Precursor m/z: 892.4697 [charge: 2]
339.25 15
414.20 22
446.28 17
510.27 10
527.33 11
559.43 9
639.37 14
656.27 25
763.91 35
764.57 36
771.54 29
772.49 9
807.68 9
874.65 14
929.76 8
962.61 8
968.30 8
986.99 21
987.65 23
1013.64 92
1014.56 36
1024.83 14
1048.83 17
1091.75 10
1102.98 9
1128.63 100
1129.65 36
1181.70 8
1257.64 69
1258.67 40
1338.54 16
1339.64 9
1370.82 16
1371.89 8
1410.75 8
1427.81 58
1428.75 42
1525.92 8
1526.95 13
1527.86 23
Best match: (+57.02)-LSVGLEDPDELIADIK, probability 45% / none of these, probability 55%
Peak assignments: 339.25 b3-H2O, 414.20 b4, 446.28 y4, 527.33 b5, 559.43 y5, 656.27 b6, 763.91 y14++, 771.54 b7, 772.49 b7 iso1, 807.68 y15++, 1013.64 y9, 1014.56 y9 iso1, 1128.63 y10, 1129.65 y10 iso1, 1257.64 y11, 1258.67 y11 iso1, 1338.54 b12, 1339.64 b12 iso1, 1370.82 y12, 1371.89 y12 iso1, 1410.75 y13-NH3, 1427.81 y13, 1428.75 y13 iso1, 1526.95 y14

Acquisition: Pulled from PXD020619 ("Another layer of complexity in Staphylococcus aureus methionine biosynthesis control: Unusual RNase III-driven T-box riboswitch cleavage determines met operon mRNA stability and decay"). The sample was taken from Staphylococcus aureus subsp. aureus str. Newman. Experimental condition: strain: Newman; material: cells; medium: chemically defined medium without methionine; treatment: methionine addition after methionine deprivation; dose: 10 mM methionine. Proteolysis: trypsin. Fragment tolerance: 0.5 m/z.